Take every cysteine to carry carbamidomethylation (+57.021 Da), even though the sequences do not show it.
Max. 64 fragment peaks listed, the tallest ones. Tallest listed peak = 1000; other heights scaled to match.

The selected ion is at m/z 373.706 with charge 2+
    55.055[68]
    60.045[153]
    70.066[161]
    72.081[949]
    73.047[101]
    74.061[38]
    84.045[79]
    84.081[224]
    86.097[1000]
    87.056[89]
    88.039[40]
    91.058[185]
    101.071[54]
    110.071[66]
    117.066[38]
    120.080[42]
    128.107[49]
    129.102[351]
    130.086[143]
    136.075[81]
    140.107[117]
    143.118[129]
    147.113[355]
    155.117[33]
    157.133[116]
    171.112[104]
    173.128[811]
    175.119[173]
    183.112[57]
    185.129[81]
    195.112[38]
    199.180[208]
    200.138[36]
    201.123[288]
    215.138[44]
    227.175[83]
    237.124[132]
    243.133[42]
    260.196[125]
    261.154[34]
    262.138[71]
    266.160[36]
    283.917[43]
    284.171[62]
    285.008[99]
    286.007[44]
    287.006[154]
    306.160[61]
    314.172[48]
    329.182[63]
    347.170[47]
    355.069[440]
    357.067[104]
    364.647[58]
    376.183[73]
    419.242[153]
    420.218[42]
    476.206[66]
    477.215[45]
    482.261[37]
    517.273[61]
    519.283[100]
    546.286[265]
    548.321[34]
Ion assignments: 147.113 [y1 +K]; 262.138 [y2 +D]; 376.183 [y3 +N]; 546.286 [y5 +GL]; 201.123 [b2 +SL]; 129.102 [y1-H2O]; 130.086 [y1-NH3]; 183.112 [b2-H2O]; 60.045 [a1]; 173.128 [a2]; 84.081 [immonium K-NH3]; 86.097 [immonium L/I]; 87.056 [immonium N]; 88.039 [immonium D]
Best hit: SLGLNDK
Confidence in the match: fairly high, 95%
Also possible: none in contention
Modified residues: none
Molecular formula: C31H55N9O12
Monoisotopic mass: 745.3970 Da
Explained intensity: 43%
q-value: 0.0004
Source protein: Putative pyruvate, phosphate dikinase regulatory protein (BATR1942_10925, A0ABM5LYZ4)
Residues: 214-220
Protein's organism: Bacillus atrophaeus
Neutral mass: 745.397 Da

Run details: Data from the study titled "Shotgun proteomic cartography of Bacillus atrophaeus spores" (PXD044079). Sample origin: Bacillus atrophaeus ATCC 9372. The proteins underwent trypsin digestion. Data acquired on Q Exactive HF.